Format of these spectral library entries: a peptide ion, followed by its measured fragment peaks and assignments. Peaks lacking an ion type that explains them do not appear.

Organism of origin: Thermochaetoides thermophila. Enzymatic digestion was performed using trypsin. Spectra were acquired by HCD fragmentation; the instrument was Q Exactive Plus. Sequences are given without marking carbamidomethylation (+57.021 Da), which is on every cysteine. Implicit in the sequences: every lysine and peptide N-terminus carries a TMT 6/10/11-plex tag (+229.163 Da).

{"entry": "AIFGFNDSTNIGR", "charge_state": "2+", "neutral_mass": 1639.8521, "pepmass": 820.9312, "peaks": [[112.087, 50, "immonium R-17"], [120.081, 64, "immonium F"], [158.092, 70, "y1-17"], [175.119, 237, "y1"], [215.113, 57, "y2-17"], [230.170, 598, "cleaved tag"], [232.140, 81, "y2"], [273.212, 282, "a1"], [301.206, 852, "b1"], [328.197, 49, "y3-17"], [345.224, 74, "y3"], [386.295, 235, "a2"], [414.290, 696, "b2"], [442.240, 72, "y4-17"], [459.267, 57, "y4"], [533.363, 72, "a3"], [560.315, 49, "y5"], [561.359, 359, "b3"], [618.380, 266, "b4"], [629.337, 42, "y6-18"], [647.346, 999, "y6"], [737.454, 77, "a5"], [762.375, 86, "y7"], [765.449, 234, "b5"], [811.927, 208, "p-18^2"], [812.424, 334, "p-17^2"], [859.392, 63, "y8-17"], [876.416, 123, "y8"], [879.492, 124, "b6"], [994.518, 550, "b7"], [1023.484, 109, "y9"], [1080.505, 461, "y10"], [1164.587, 39, "b9-18"], [1182.600, 76, "b9"], [1227.574, 691, "y11"], [1296.644, 147, "b10"], [1340.658, 349, "y12"]]}
Chance of being right: 99%

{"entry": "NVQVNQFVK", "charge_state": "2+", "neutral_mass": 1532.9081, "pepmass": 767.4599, "peaks": [[120.080, 73, "immonium F"], [230.170, 999, "cleaved tag"], [344.212, 271, "b1"], [376.275, 619, "y1"], [415.287, 126, "a2"], [443.280, 201, "b2"], [475.344, 113, "y2"], [571.339, 316, "b3"], [622.412, 147, "y3"], [670.409, 187, "b4"], [750.468, 95, "y4"], [758.948, 380, "p-17^2"], [784.450, 131, "b5"], [864.512, 231, "y5"], [912.510, 199, "b6"], [1059.577, 173, "b7"], [1091.641, 179, "y7"], [1158.640, 122, "b8"], [1190.706, 72, "y8"]]}
Chance of being right: 99%

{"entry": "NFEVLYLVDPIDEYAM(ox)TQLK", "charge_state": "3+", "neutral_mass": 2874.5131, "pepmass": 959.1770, "peaks": [[136.075, 376, "immonium Y"], [183.149, 133, "internal PI-28"], [211.143, 40, "internal PI"], [230.170, 86, "cleaved tag"], [245.075, 40, "internal DE"], [249.158, 28, "internal LY-28"], [277.154, 40, "internal LY"], [326.170, 203, "internal DPI"], [328.184, 47, "internal LVD"], [344.212, 43, "b1"], [376.274, 385, "y1"], [408.139, 30, "internal DEY"], [441.196, 78, "internal DPID"], [455.213, 177, "internal PIDE"], [489.358, 355, "y2"], [491.247, 31, "internal YLVD"], [592.326, 29, "a3"], [600.389, 54, "y3-17"], [617.418, 245, "y3"], [620.323, 235, "b3"], [689.311, 29, "internal PIDEYA"], [691.398, 35, "a4"], [700.455, 50, "y4-18"], [718.464, 333, "y4"], [719.391, 537, "b4"], [777.408, 30, "y11^2"], [801.502, 225, "y5-64"], [832.475, 999, "b5"], [865.498, 130, "y5"], [872.538, 254, "y6-64"], [918.527, 43, "y6-18"], [936.537, 208, "y6"], [967.545, 59, "a6"], [977.522, 27, "b6-18"], [995.537, 873, "b6"], [1035.603, 109, "y7-64"], [1099.596, 80, "y7"], [1108.621, 496, "b7"], [1164.642, 45, "y8-64"], [1207.690, 305, "b8"], [1228.640, 47, "y8"], [1279.667, 96, "y9-64"], [1280.670, 96, "y9-64 iso1"], [1322.714, 494, "b9"], [1343.670, 111, "y9"], [1489.808, 100, "y11-64"], [1553.806, 54, "y11"], [1604.829, 30, "y12-64"]]}
Chance of being right: 99%